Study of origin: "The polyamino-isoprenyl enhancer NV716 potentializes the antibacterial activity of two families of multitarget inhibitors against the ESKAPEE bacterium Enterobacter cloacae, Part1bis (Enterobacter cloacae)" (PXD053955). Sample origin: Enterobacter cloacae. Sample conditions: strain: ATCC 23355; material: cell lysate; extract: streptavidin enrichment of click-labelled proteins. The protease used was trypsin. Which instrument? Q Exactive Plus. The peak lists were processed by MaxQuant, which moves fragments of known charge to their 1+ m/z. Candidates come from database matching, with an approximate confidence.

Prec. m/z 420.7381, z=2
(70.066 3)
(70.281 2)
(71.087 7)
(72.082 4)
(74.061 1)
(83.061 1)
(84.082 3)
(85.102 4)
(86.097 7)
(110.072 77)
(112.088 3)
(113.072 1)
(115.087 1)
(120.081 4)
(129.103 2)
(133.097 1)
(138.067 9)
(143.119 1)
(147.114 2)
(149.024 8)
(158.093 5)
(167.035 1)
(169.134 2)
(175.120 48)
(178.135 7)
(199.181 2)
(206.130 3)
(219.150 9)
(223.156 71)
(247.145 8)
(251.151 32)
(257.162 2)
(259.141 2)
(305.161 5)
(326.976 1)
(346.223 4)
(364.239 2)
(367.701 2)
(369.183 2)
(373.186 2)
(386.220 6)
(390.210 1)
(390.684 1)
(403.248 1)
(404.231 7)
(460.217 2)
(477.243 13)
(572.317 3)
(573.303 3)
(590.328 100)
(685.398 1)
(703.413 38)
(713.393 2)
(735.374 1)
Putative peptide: HIISNTR
Chance of being right: 98%
Calculated mass: 839.4613 Da | Explained intensity: 78% | Protein match: dTDP-glucose 4,6-dehydratase (rfbB, A0A7H8UII2) | Protein positions: 19-25 | Protein's organism: Enterobacter cloacae | Neutral mass: 839.462 Da
Peak identities: 74.061 (immonium T), 86.097 (immonium L/I), 110.072 (immonium H), 112.088 (immonium R-NH3), 158.093 (y1-NH3), 175.120 (y1), 223.156 (a2), 251.151 (b2), 259.141 (y2-NH3), 346.223 (b3-H2O), 364.239 (b3), 373.186 (y3-NH3), 390.210 (y3), 460.217 (y4-NH3), 477.243 (y4), 572.317 (y5-H2O), 573.303 (y5-NH3), 590.328 (y5), 685.398 (y6-H2O), 703.413 (y6)